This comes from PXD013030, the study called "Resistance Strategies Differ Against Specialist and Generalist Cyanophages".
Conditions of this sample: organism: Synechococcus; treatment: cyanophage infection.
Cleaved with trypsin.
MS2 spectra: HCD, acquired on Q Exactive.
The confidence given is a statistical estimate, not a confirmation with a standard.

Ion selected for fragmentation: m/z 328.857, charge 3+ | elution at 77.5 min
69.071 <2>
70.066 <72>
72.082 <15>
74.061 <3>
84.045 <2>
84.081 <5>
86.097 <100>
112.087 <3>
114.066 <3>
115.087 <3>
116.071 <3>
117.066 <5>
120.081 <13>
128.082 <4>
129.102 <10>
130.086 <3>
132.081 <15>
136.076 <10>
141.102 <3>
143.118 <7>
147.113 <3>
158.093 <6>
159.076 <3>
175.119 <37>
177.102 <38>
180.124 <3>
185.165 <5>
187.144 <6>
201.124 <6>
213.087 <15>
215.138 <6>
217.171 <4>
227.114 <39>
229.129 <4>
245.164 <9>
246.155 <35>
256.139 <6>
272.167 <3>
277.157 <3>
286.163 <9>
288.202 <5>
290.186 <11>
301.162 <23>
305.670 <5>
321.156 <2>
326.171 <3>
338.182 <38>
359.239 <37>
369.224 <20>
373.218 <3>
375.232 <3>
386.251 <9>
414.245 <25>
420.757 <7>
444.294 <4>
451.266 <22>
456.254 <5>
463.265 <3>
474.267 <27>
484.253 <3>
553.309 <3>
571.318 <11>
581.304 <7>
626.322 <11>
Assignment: [+57.0215]-SRLPDLAR - strong, 85%
Backbone bonds with an ion: 7 of 7
Observed mass: 983.549 Da
Ions assigned: 70.066 -> imm P, 86.097 -> imm L/I, 112.087 -> imm R-NH3, 117.066 -> a1, 158.093 -> y1-NH3, 175.119 -> y1, 180.124 -> y3²⁺, 213.087 -> internal PD, 229.129 -> y2-NH3, 246.155 -> y2, 277.157 -> y5-H2O²⁺, 286.163 -> y5²⁺, 301.162 -> b2, 326.171 -> internal LPD, 359.239 -> y3, 386.251 -> a3, 414.245 -> b3, 420.757 -> y7²⁺, 456.254 -> y4-H2O, 474.267 -> y4, 553.309 -> y5-H2O, 571.318 -> y5, 626.322 -> b5